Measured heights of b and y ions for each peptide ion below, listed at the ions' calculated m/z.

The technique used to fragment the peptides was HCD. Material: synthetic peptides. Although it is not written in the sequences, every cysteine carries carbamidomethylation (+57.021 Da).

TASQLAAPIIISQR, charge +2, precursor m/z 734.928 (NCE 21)
<173.092, 3> (b2)
<175.119, 1> (y1)
<260.124, 1> (b3)
<303.178, 1> (y2)
<388.183, 10> (b4)
<390.210, 13> (y3)
<413.761, 1> (y7^2+)
<501.267, 26> (b5)
<503.294, 9> (y4)
<572.304, 21> (b6)
<605.369, 3> (y11^2+)
<616.378, 7> (y5)
<643.341, 35> (b7)
<648.885, 10> (y12^2+)
<729.462, 1> (y6)
<826.515, 100> (y7)
<853.478, 3> (b9)
<897.552, 52> (y8)
<966.562, 5> (b10)
<968.589, 71> (y9)
<1079.646, 6> (b11)
<1081.673, 19> (y10)
<1166.678, 1> (b12)
<1296.763, 1> (y12)

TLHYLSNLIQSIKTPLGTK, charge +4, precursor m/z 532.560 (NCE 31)
<147.113, 16> (y1)
<215.139, 5> (b2)
<248.160, 5> (y2)
<258.163, 6> (y5^2+)
<305.182, 13> (y3)
<352.198, 22> (b3)
<358.192, 2> (b6^2+)
<372.734, 6> (y7^2+)
<415.214, 9> (b7^2+)
<418.266, 4> (y4)
<429.276, 4> (y8^2+)
<471.756, 5> (b8^2+)
<472.792, 24> (y9^2+)
<515.261, 15> (b4)
<515.319, 19> (y5)
<536.822, 85> (y10^2+)
<538.326, 4> (y15^3+)
<593.364, 100> (y11^2+)
<616.366, 22> (y6)
<628.345, 23> (b5)
<638.367, 6> (y17^3+)
<649.906, 39> (y12^2+)
<706.927, 17> (y13^2+)
<715.377, 15> (b6)
<744.461, 23> (y7)
<750.443, 15> (y14^2+)
<829.420, 28> (b7)
<857.545, 7> (y8)
<942.504, 23> (b8)
<944.578, 25> (y9)
<1072.636, 10> (y10)
<1185.720, 3> (y11)

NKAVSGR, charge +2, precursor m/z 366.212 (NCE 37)
<175.119, 34> (y1)
<243.145, 4> (b2)
<314.182, 20> (b3)
<319.172, 18> (y3)
<418.241, 62> (y4)
<489.278, 100> (y5)
<617.373, 3> (y6)

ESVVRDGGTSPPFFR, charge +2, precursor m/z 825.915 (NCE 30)
<175.119, 70> (y1)
<217.082, 7> (b2)
<316.150, 11> (b3)
<322.187, 7> (y2)
<571.320, 22> (b5)
<663.361, 63> (y5)
<668.344, 11> (y12^2+)
<686.347, 80> (b6)
<750.393, 11> (y6)
<761.394, 100> (y14^2+)
<851.441, 8> (y7)
<908.462, 10> (y8)
<965.484, 77> (y9)
<988.469, 63> (b10)
<1080.511, 67> (y10)
<1476.712, 10> (b14)

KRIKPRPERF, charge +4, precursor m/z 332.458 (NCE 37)
<166.086, 6> (y1)
<274.645, 3> (y4^2+)
<285.203, 2> (b2)
<322.187, 12> (y2)
<352.696, 5> (y5^2+)
<398.287, 35> (b3)
<400.244, 8> (y9^3+)
<401.222, 100> (y6^2+)
<451.230, 7> (y3)
<465.269, 9> (y7^2+)
<503.319, 2> (b8^2+)
<521.811, 8> (y8^2+)
<548.283, 56> (y4)

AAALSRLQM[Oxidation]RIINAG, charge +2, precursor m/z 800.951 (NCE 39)
<143.081, 73> (b2)
<147.076, 11> (y2)
<214.119, 100> (b3)
<261.119, 15> (y3)
<327.203, 13> (b4)
<414.235, 7> (b5)
<487.287, 3> (y5)
<557.811, 4> (b10^2+)
<570.336, 24> (b6)
<643.389, 25> (y6)
<683.420, 12> (b7)
<811.478, 23> (b8)

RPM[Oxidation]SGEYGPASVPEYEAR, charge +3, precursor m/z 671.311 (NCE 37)
<175.119, 8> (y1)
<246.156, 15> (y2)
<254.161, 1> (b2)
<337.650, 1> (b6^2+)
<375.199, 2> (y3)
<382.682, 12> (y6^2+)
<419.182, 1> (b7^2+)
<447.692, 7> (b8^2+)
<496.219, 5> (b9^2+)
<531.737, 2> (b10^2+)
<538.262, 16> (y4)
<545.250, 1> (b5)
<575.253, 1> (b11^2+)
<667.305, 8> (y5)
<674.293, 14> (b6)
<764.357, 100> (y6)
<837.356, 10> (b7)
<863.426, 6> (y7)
<894.377, 48> (b8)
<950.458, 12> (y8)
<1021.495, 4> (y9)
<1062.467, 2> (b10)
<1118.548, 2> (y10)
<1149.499, 3> (b11)
<1175.569, 1> (y11)
<1248.568, 1> (b12)

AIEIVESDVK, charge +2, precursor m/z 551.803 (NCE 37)
<147.113, 23> (y1)
<185.128, 100> (b2)
<246.181, 63> (y2)
<314.171, 44> (b3)
<338.679, 3> (y6^2+)
<361.208, 16> (y3)
<395.221, 1> (y7^2+)
<427.255, 4> (b4)
<448.240, 52> (y4)
<526.324, 1> (b5)
<577.283, 52> (y5)
<676.351, 64> (y6)
<789.435, 35> (y7)
<918.478, 46> (y8)
<1031.562, 1> (y9)

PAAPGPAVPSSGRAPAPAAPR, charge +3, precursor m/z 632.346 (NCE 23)
<169.097, 13> (b2)
<175.119, 1> (y1)
<240.134, 38> (b3)
<337.187, 2> (b4)
<394.208, 4> (b5)
<525.794, 1> (y11^2+)
<562.298, 1> (b7)
<617.836, 18> (y13^2+)
<661.367, 3> (b8)
<667.370, 2> (y14^2+)
<679.389, 1> (y7)
<751.415, 12> (y16^2+)
<779.926, 8> (y17^2+)
<828.452, 100> (y18^2+)
<863.971, 12> (y19^2+)
<899.490, 5> (y20^2+)

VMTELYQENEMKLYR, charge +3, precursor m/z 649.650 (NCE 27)
<175.119, 5> (y1)
<231.116, 16> (b2)
<332.164, 2> (b3)
<451.266, 2> (y3)
<541.769, 3> (y8^2+)
<605.798, 8> (y9^2+)
<687.330, 27> (y10^2+)
<743.872, 27> (y11^2+)
<808.393, 20> (y12^2+)
<858.917, 100> (y13^2+)
<924.437, 15> (y14^2+)
<953.487, 6> (y7)
<1082.530, 3> (y8)
<1210.589, 7> (y9)

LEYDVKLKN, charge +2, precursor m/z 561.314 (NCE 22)
<133.061, 50> (y1)
<243.134, 80> (b2)
<261.156, 58> (y2)
<440.250, 43> (y7^2+)
<495.287, 30> (b8^2+)
<504.772, 25> (y8^2+)
<620.293, 15> (b5)
<716.430, 15> (y6)
<861.472, 31> (b7)
<879.493, 100> (y7)
<1008.536, 18> (y8)